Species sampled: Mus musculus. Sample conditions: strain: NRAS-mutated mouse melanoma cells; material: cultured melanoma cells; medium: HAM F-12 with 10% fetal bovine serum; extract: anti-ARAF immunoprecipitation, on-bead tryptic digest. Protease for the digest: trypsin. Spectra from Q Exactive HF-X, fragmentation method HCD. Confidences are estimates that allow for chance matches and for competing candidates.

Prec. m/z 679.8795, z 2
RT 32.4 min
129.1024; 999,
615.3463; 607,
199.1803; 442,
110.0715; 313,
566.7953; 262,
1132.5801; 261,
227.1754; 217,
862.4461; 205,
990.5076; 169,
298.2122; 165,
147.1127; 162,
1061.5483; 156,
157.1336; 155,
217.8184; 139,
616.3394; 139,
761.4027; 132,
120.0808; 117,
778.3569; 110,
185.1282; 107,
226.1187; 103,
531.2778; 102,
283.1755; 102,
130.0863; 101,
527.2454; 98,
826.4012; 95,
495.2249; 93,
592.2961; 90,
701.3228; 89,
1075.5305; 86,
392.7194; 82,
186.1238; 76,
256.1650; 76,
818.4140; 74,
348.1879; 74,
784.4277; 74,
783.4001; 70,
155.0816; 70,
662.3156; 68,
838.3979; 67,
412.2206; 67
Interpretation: LIAAQTGTRWNK
How sure: very high
PTMs: none
Monoisotopic mass: 1357.7466 Da
Order taken from the database: G7-N11
Interpreted peaks: y1-H2O = 129.1024 | y1-NH3 = 130.0863 | y1 = 147.1127 | a2 = 199.1803 | b2 = 227.1754 | IAA internal = 256.1650 | b3 = 298.2122 | y9++ = 531.2778 | y10++ = 566.7953 | y6 = 761.4027 | y7 = 862.4461 | y8 = 990.5076 | y9 = 1061.5483 | y10 = 1132.5801